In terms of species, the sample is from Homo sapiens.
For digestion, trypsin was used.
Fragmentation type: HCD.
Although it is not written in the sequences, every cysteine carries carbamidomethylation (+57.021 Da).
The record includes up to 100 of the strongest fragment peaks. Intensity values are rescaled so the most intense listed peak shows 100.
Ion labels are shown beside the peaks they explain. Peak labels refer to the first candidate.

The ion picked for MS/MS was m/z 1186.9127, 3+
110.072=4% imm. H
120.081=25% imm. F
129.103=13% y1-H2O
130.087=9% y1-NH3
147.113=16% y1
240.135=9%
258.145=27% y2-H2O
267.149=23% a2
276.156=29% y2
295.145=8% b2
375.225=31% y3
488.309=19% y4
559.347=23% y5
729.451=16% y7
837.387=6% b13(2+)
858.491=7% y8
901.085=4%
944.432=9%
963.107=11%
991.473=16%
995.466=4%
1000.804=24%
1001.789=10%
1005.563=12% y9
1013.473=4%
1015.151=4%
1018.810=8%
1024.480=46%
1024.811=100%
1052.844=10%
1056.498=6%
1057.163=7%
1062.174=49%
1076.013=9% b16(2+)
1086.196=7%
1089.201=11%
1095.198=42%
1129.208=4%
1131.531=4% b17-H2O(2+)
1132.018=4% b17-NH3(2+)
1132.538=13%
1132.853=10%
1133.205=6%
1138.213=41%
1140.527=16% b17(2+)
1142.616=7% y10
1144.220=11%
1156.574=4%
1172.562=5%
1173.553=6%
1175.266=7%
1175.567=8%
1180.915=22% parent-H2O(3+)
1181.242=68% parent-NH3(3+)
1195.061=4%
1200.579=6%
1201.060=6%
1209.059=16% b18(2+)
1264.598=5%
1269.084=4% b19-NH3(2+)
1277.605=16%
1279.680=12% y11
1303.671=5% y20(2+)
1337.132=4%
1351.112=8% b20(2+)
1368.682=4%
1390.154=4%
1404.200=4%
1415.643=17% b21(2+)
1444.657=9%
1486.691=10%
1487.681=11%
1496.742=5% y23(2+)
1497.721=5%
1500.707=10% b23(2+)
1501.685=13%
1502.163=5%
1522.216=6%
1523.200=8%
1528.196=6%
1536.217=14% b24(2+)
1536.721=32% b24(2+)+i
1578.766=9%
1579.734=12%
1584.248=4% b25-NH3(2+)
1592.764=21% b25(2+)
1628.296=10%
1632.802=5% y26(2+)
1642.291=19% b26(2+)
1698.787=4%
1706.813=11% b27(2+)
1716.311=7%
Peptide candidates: {"FFGNTWAEMYRNRYWKEHHFEGIALVEK": "99%"}
Formula: C167H232N44O42S
Monoisotopic mass: 3557.7091 Da
Backbone bonds with an ion: 15 of 27
Source protein: Aldo-keto reductase family 7 member A3 (AKR7A3, O95154)
Protein positions: 223-250
Protein's organism: Homo sapiens
Observed mass: 3557.716 Da
Residues the ladder does not order: G3-T5, W6-E8, M9-R13, Y14-K16, G22-I23